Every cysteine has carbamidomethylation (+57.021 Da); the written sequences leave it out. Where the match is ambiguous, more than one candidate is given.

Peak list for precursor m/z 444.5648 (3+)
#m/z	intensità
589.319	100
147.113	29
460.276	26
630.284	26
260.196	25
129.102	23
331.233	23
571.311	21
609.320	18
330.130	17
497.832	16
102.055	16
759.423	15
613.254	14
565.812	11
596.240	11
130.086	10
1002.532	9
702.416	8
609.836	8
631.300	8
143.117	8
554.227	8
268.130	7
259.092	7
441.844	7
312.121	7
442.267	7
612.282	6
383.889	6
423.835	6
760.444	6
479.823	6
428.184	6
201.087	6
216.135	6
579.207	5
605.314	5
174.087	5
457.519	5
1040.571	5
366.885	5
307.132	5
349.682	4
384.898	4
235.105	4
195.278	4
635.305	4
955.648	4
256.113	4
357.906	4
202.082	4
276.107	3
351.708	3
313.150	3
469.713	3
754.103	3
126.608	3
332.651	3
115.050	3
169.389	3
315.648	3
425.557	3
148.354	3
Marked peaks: y1 +K at 147.113 | y2 +L at 260.196 | y3 +A at 331.233 | y4 +E at 460.276 | y5 +E at 589.319 | y6++ +I at 351.708 | y7 +G at 759.423 | y10++ +KN(+0.98)Q at 565.812 | y11++ +S at 609.320 | b2 +NS at 202.082 | b6 at 630.284 | b6++ at 315.648 | y1-H2O at 129.102 | y1-NH3 at 130.086 | y4-H2O at 442.267 | y5-H2O at 571.311 | b3-NH3 at 313.150 | b6-NH3 at 613.254 | b6-NH3++ at 307.132 | a2 at 174.087 | internal EA at 201.087 | internal SK at 216.135 | internal EE at 259.092 | internal EEA-H2O at 312.121 | internal EEA at 330.130 | Imm-E at 102.055
Rank 1: NSKN(+0.98)QGIEEALK, probability 75% / NSKNQ(+0.98)GIEEALK, probability 20%
Protein: Vinculin (VCL, P18206); Residues: 217-228; Species: Homo sapiens; Measured neutral mass: 1330.673 Da

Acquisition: Source organism: Homo sapiens. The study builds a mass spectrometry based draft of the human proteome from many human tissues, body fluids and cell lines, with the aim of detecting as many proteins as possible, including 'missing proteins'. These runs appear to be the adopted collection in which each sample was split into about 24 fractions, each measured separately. The proteins had been digested by trypsin. The method of fragmentation was HCD.